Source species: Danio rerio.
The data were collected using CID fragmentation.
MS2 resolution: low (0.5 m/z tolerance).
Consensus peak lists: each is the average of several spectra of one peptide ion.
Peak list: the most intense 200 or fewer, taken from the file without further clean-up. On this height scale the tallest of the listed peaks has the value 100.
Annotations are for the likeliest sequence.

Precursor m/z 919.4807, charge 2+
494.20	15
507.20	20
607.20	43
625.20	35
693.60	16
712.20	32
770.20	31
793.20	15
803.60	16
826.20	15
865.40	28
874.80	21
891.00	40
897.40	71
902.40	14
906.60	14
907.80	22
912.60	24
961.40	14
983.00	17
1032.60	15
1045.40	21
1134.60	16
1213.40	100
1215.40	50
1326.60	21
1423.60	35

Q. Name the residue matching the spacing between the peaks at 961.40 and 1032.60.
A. The gap equals 71.20 and corresponds to alanine (A), which has a residue mass of 71.04.

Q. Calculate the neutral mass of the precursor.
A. 1836.947 Da, obtained as 2 × (m/z − 1.00728).

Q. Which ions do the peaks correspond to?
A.
* 494.20 = b5-H2O
* 507.20 = y5
* 607.20 = b6-H2O or y13 2+
* 625.20 = b6
* 712.20 = y15 2+
* 770.20 = y16 2+
* 793.20 = b8
* 826.20 = y17 2+
* 961.40 = b10
* 1032.60 = b11
* 1045.40 = y11
* 1213.40 = y13
* 1326.60 = y14
* 1423.60 = y15

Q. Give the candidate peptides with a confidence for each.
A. SVIDPIPAPAAIADTDGSK (firm)